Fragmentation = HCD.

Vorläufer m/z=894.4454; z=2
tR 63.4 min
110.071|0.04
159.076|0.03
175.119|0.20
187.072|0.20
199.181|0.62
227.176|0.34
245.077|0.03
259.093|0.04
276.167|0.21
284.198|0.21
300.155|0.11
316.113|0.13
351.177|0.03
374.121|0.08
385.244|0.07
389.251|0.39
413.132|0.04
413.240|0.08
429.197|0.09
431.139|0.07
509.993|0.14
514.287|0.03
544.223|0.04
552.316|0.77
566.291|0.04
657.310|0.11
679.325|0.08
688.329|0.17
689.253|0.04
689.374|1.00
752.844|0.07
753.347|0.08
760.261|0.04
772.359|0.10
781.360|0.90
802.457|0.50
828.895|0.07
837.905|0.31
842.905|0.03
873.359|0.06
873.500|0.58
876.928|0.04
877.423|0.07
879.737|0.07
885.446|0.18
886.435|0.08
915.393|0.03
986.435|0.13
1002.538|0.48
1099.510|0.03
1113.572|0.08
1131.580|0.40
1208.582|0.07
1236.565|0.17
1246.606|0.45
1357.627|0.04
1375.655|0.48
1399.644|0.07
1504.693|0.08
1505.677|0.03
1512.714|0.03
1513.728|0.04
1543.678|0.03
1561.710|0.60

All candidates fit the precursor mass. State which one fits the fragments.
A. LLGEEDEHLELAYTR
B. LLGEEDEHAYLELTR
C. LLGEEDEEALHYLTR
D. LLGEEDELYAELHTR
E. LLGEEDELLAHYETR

C, that is, LLGEEDEEALHYLTR. Count the b and y ions that match: 18 for A, 20 for B, 28 for C, 18 for D and 18 for E.

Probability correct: 0.99
Peak identities:
imm(H)	110.07
int(GE-CO)	159.08
y1	175.12
int(GE)	187.07
a2	199.18
b2	227.18
int(ED)	245.08
int(EE)	259.09
y2	276.17
b3	284.20
int(LGE)	300.16
int(GEE)	316.11
int(EED)	374.12
a4	385.24
y3	389.25
b4	413.24
int(LGEE)	429.20
int(GEED)	431.14
y4	552.32
y9++	566.29
b6	657.31
y11-H2O++	679.33
y11++	688.33
y5	689.37
y12++	752.84
y12++ isotope	753.35
y13-H2O++	772.36
y13++	781.36
y6	802.46
y14-H2O++	828.90
y14++	837.91
y7	873.50
precursor-H2O++	885.45
b8	915.39
b9	986.44
y8	1002.54
b10	1099.51
y9-H2O	1113.57
y9	1131.58
a11	1208.58
b11	1236.57
y10	1246.61
y11-H2O	1357.63
y11	1375.66
b12	1399.64
y12	1504.69
b13	1512.71
b13 isotope	1513.73
y13	1561.71